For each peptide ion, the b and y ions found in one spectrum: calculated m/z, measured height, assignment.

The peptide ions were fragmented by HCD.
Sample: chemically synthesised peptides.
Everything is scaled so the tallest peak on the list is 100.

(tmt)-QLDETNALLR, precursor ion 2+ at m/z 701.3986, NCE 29
175.119	64	y1
358.229	43	b1
471.313	28	b2
586.340	100	b3
715.382	28	b4
816.457	80	y7
930.473	9	b6
931.484	29	y8
1001.510	42	b7
1044.568	46	y9
1114.594	50	b8
1227.678	43	b9

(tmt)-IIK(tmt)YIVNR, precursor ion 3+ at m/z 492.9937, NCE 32
175.119	63	y1
343.254	25	b1
388.230	8	y3
407.302	24	b3^2+
488.833	61	b4^2+
501.314	11	y4
511.321	19	y6^2+
545.375	100	b5^2+
567.863	44	y7^2+
594.910	72	b6^2+
651.931	87	b7^2+
664.378	12	y5

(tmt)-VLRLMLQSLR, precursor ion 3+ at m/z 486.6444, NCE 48
175.119	100	y1
288.203	11	y2
299.716	31	b3^2+
329.239	81	b1
356.258	8	b4^2+
375.235	17	y3
421.778	21	b5^2+
442.323	36	b2
478.320	9	b6^2+
503.294	21	y4
508.805	1	y8^2+
542.349	7	b7^2+
565.347	2	y9^2+
598.424	1	b3
616.378	24	y5
642.407	2	b9^2+
711.508	2	b4
747.418	19	y6
842.548	5	b5
860.502	15	y7
955.632	2	b6
1083.691	1	b7

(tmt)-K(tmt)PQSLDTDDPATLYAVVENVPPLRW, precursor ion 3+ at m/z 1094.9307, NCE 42
294.218	6	b1^2+
361.198	4	y2
406.773	9	b3^2+
450.289	12	b4^2+
506.831	11	b5^2+
564.345	43	b6^2+
571.335	5	y4
587.428	51	b1
614.869	7	b7^2+
668.388	32	y5
672.382	25	b8^2+
721.893	4	y12^2+
729.896	100	b9^2+
767.456	6	y6
778.435	14	y13^2+
813.941	11	b11^2+
864.478	9	y15^2+
881.499	9	y7
1010.542	8	y8
1109.610	10	y9
1127.682	5	b6
1208.679	9	y10
1279.716	10	y11
1442.779	9	y12
1458.784	7	b9

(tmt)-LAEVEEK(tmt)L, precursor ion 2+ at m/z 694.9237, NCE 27
343.254	84	b1
414.291	39	b2
489.360	42	y2
543.334	54	b3
618.402	32	y3
629.376	100	b7^2+
642.402	34	b4
747.445	31	y4
771.445	29	b5
846.513	36	y5
900.488	27	b6
975.556	23	y6
1046.593	53	y7

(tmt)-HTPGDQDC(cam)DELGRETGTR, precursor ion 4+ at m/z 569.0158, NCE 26
175.119	1	y1
234.642	11	b2^2+
311.679	9	b4^2+
360.193	10	y6^2+
367.229	18	b1
369.193	36	b5^2+
388.704	4	y7^2+
431.867	2	y11^3+
433.222	21	b6^2+
434.236	3	y4
445.246	10	y8^2+
468.277	47	b2
470.209	1	y12^3+
490.735	19	b7^2+
509.767	22	y9^2+
512.895	6	y13^3+
551.237	3	y14^3+
563.278	1	y5
567.281	17	y10^2+
570.751	3	b8^2+
570.928	1	b13^3+
602.595	100	y16^3+
622.351	4	b4
628.264	9	b9^2+
636.278	14	y17^3+
647.296	37	y11^2+
692.785	4	b10^2+
700.315	1	b17^3+
704.810	45	y12^2+
737.378	7	b5
768.839	26	y13^2+
826.352	10	y14^2+
854.863	14	y15^2+
903.390	15	y16^2+
980.464	1	b7

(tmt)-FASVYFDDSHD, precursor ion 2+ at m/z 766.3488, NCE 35
271.104	96	y2
358.136	40	y3
377.239	20	b1
448.276	24	b2
473.163	17	y4
535.308	67	b3
634.376	100	b4
797.440	67	b5
944.508	17	b6
1059.535	27	b7
1174.562	44	b8
1261.594	24	b9

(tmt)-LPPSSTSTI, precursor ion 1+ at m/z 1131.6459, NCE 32
343.254	29	b1
440.307	6	b2
624.392	3	b4
692.346	7	y7
711.424	3	b5
789.399	100	y8
812.472	2	b6
899.504	3	b7
1000.551	2	b8

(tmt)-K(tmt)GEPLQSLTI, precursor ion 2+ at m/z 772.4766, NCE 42
132.102	5	y1
233.150	18	y2
492.318	56	b5^2+
556.347	100	b6^2+
587.428	12	b1
599.863	49	b7^2+
644.450	8	b2
656.405	4	b8^2+
706.929	1	b9^2+
773.492	32	b3
870.545	5	b4
983.629	14	b5
1111.688	6	b6
1198.720	2	b7

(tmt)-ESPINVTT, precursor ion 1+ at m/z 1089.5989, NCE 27
359.213	16	b1
434.225	1	y4
446.245	37	b2
543.298	3	b3
644.361	12	y6
656.382	33	b4
731.393	9	y7
770.425	65	b5
869.493	100	b6
970.541	58	b7